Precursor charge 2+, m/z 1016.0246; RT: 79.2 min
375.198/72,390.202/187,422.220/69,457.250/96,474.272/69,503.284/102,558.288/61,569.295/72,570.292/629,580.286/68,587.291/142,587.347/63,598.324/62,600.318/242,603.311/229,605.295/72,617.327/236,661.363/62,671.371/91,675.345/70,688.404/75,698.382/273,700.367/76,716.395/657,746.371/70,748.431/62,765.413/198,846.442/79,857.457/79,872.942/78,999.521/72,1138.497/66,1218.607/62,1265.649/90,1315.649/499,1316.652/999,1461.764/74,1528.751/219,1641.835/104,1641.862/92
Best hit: ELFINVPWWYIPYYK
Chance of being right: 99%
Molecular formula: C106H139N19O22
Error: +0.2 ppm
Explained intensity: 50%
Bond coverage: 8 of 14
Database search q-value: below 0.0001
Precursor neutral mass: 2030.035 Da
Order taken from the database: E1-F3, Y10-I11, P12-K15
Peak assignments: 570.292 (y4) | 846.442 (y6) | 1218.607 (y8) | 1315.649 (y9) | 1528.751 (y11) | 1641.835 (y12) | 390.202 (b3) | 503.284 (b4) | 617.327 (b5) | 716.395 (b6) | 999.521 (b8) | 1461.764 (b11) | 698.382 (b6-18) | 688.404 (a6) | 474.272 (internal FINV)

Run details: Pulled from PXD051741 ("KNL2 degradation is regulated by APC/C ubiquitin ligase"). The sample material stems from Arabidopsis thaliana. Sample details: extract: IgG bead affinity purification, in-gel tryptic digest. The protease used was trypsin. Measurements were performed with maXis as the instrument.